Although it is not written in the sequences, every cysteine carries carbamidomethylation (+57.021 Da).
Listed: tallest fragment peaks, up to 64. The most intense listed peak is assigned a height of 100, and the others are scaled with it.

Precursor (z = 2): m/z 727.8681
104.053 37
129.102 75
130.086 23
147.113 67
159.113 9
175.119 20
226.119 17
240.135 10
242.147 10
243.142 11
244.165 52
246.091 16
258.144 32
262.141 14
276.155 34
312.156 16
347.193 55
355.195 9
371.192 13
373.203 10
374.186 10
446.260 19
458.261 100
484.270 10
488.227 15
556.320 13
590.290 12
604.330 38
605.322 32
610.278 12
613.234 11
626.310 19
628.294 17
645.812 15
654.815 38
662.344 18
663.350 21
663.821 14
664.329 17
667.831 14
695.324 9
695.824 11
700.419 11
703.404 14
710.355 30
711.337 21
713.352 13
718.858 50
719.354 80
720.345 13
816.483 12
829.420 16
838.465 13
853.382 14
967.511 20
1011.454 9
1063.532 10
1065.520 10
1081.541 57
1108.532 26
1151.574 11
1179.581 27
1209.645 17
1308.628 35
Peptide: MNKNELVSAVAEK with a sodium ion in place of a proton (+21.982 Da) (unlocalised)
Probability correct: 90%
Fragment matches: immonium M = 104.053; y1-H2O = 129.102; y1-NH3 = 130.086; y1 = 147.113; int AVA = 242.147; b2 = 246.091; y2-H2O = 258.144; y2 = 276.155; y3 = 347.193; int AVAE = 371.192; b3 = 374.186; y4 = 446.260; b4 = 488.227; b11++ = 590.290; y6 = 604.330; y11++ = 605.322; b12-H2O++ = 645.812; b12++ = 654.815; y12++ = 662.344; y7 = 703.404; precursor-H2O++ = 718.858; precursor-NH3++ = 719.354; y8 = 816.483; y9 = 967.511; y10-H2O = 1063.532; y10 = 1081.541; b10 = 1108.532; b11 = 1179.581; y11 = 1209.645; b12 = 1308.628

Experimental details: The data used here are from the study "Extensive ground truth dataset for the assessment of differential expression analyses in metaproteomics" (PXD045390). Protein digestion was performed with trypsin. Spectra were recorded on Orbitrap Exploris 480 using HCD fragmentation.